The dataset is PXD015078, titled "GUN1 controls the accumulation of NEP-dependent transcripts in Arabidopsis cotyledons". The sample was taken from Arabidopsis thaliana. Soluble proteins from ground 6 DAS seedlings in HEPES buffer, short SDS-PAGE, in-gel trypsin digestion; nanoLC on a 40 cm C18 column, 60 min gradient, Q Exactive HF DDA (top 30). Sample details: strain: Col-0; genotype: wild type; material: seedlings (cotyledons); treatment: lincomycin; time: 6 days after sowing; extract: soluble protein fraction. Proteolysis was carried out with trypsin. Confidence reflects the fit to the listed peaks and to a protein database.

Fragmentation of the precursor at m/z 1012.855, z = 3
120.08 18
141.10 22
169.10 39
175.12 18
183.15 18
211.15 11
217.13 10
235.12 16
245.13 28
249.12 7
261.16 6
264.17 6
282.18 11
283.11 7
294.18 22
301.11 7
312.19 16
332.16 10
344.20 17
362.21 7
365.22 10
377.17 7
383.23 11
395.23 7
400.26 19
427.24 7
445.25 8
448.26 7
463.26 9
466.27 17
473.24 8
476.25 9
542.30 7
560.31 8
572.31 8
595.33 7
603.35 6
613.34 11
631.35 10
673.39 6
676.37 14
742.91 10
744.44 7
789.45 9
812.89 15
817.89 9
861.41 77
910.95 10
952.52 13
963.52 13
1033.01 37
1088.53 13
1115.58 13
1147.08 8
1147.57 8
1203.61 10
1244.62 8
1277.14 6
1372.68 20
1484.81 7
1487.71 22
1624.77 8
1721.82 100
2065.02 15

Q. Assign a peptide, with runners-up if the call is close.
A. APITTFIVEPFVPHDQEYYLSIVSDR (0.99)

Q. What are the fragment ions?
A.
imm F: 120.08
a2: 141.10
b2: 169.10
y1: 175.12
internal-PI-CO: 183.15
internal-PI: 211.15
internal-PF-CO: 217.13
internal-PH: 235.12
internal-PF: 245.13
internal-TF: 249.12
internal-FI: 261.16
b3-H2O: 264.17
b3: 282.18
internal-PIT-H2O: 294.18
internal-PIT: 312.19
internal-PFV: 344.20
internal-TFI: 362.21
b4-H2O: 365.22
b4: 383.23
y7++: 395.23
internal-ITTF: 463.26
b5-H2O: 466.27
internal-VEPF: 473.24
y4: 476.25
internal-PITTF: 560.31
y5-NH3: 572.31
a6: 603.35
b6-H2O: 613.34
b6: 631.35
internal-PITTFI: 673.39
y6: 676.37
b7: 744.44
y7: 789.45
y13++: 812.89
y14++: 861.41
y15++: 910.95
y8: 952.52
y17++: 1033.01
y18-H2O++: 1088.53
y9: 1115.58
y20++: 1203.61
y10: 1244.62
y21++: 1277.14
y11: 1372.68
y12: 1487.71
y13: 1624.77
y14: 1721.82
y17: 2065.02